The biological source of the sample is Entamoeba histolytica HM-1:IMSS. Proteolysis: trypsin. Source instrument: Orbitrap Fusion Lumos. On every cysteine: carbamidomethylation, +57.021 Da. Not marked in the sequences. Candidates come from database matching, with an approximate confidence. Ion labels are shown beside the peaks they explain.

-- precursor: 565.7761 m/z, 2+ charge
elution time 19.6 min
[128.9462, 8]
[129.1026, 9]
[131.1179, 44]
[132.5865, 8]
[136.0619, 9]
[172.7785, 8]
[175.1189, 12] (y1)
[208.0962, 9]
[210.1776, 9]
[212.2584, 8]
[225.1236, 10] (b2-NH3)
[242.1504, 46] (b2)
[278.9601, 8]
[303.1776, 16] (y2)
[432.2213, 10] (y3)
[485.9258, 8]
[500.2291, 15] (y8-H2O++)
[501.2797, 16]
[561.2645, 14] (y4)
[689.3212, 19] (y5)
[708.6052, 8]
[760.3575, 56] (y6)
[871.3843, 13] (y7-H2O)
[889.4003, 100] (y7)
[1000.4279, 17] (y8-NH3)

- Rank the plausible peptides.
  LQEAQEEQR [0.99]

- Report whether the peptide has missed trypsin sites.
  Missed cleavages: none.